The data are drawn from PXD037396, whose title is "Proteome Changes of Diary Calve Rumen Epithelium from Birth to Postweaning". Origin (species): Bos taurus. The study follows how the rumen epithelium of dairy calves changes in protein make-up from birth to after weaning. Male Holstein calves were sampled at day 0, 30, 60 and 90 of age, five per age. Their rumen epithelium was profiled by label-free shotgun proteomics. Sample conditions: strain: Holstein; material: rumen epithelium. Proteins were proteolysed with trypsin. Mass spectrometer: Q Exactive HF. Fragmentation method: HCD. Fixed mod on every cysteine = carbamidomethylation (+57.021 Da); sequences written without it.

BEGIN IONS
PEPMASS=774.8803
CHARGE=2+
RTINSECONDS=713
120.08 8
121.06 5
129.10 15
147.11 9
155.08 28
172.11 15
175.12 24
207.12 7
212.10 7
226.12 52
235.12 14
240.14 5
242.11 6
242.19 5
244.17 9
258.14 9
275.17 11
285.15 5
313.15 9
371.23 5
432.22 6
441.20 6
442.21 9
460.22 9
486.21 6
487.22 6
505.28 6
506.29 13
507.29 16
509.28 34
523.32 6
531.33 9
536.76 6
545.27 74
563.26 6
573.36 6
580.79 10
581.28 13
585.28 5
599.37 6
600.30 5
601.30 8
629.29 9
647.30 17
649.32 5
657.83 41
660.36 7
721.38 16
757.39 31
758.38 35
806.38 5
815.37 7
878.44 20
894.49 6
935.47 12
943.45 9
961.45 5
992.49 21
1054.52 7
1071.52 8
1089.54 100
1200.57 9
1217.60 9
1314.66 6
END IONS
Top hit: FSPGAPGGPGSQPHQK, probability 0.99
Modified residues: none
Calculated mass: 1547.7481 Da
Mass error: -1.3 ppm
Intensity explained: 63%
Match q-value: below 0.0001
Source protein: Zyxin (ZYX, F6PUM3)
Position in protein: 321-336
Protein's organism: Bos taurus
Measured neutral mass: 1547.746 Da
Marked peaks: imm(F) (120.08) | y1-18 (129.10) | y1 (147.11) | internal PG (155.08) | a2 (207.12) | internal PGG (212.10) | internal QP (226.12) | internal PH (235.12) | internal SPG (242.11) | y2-17 (258.14) | y2 (275.17) | internal SQP (313.15) | a5 (432.22) | b5-18 (442.21) | b5 (460.22) | y4 (509.28) | y11-17^2 (536.76) | y11^2 (545.27) | y12^2 (580.79) | y13-18^2 (600.30) | b14-17^2 (629.29) | y14-17^2 (649.32) | y14^2 (657.83) | y8 (878.44) | y9 (935.47) | y10 (992.49) | y11-18 (1071.52) | y11 (1089.54) | y13-17 (1200.57) | y13 (1217.60) | y14 (1314.66)